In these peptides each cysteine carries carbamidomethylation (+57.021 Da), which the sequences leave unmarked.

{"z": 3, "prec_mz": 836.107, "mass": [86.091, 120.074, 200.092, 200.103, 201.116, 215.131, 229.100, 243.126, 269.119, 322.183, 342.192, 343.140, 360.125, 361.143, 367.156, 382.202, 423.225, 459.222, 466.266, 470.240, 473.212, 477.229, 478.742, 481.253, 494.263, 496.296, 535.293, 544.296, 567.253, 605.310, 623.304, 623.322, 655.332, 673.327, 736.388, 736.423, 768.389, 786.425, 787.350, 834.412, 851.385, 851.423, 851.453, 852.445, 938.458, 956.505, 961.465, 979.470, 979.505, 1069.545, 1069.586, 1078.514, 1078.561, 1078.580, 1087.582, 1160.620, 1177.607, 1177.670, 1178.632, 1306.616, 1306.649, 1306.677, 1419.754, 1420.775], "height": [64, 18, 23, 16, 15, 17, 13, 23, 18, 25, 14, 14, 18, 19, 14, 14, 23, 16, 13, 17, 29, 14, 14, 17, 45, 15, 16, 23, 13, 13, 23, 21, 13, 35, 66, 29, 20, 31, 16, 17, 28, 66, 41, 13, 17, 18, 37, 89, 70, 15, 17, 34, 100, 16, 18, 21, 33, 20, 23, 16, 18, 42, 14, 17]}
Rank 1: AQCLSLISTILEVVQDLEATFR [confident]
Calculated monoisotopic mass: 2505.3149 Da | Share of listed intensity explained: 46% | Backbone bonds with an ion: 14 of 21 | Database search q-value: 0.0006 | Protein: Phospholipase A-2-activating protein (PLAA, Q9Y263) | Location: 723-744
Matched peaks: b2 (200.103); y2 (322.183); b4 (473.212); y4 (494.263); y5-H2O (605.310); y5 (623.322); b6-H2O (655.332); b6 (673.327); y6 (736.388); b7 (786.425); y7-NH3 (834.412); y7 (851.423); y15-NH3++ (852.445); b9-H2O (956.505); y8-H2O (961.465); y8 (979.470); b10-H2O (1069.586); y9 (1078.561); b10 (1087.582); y10 (1177.607); y11 (1306.677); y12 (1419.754)

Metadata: In terms of species, the sample is from Homo sapiens. Sample conditions: strain: induced pluripotent stem cell line 606A1, passage 46; material: cell lysate. enzyme=trypsin. Acquisition instrument: TripleTOF 5600.